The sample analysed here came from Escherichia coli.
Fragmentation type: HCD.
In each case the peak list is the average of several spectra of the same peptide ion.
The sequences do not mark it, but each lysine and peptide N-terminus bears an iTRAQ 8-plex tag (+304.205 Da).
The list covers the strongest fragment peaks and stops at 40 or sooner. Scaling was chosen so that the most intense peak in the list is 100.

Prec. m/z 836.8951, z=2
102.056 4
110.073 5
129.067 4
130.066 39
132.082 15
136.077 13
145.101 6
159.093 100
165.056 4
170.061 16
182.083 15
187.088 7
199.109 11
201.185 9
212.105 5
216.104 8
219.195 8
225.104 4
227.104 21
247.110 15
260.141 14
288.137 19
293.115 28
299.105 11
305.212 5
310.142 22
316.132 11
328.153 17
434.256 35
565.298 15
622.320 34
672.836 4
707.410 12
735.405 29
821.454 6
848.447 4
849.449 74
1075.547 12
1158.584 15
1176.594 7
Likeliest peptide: EMGINPETWEY
Confidence: 0.99
Next best: nothing close
PTMs: only the fixed ones | Formula: C68[13C]7H109N16[15N]O24S | Monoisotopic mass: 1671.7757 Da | From protein: Met repressor (metJ, P0A8U6) | Taxon: Escherichia coli | Residues whose order the peaks leave open: P6-E7, W9-E10
Interpreted peaks: 159.093 is immonium W, 849.449 is b5, 434.256 is b1, 622.320 is b3, 735.405 is b4, 293.115 is y2-H2O, 310.142 is internal PET-H2O, 227.104 is internal PE, 288.137 is internal TW, 328.153 is internal PET, 1158.584 is b8-H2O, 565.298 is b2, 182.083 is y1, 260.141 is internal TW-CO, 136.077 is immonium Y, 707.410 is a4, 1075.547 is b7, 316.132 is internal WE, 199.109 is internal PE-CO, 1176.594 is b8, 821.454 is a5, 212.105 is internal NP, 305.212 is intact tag, 102.056 is immonium E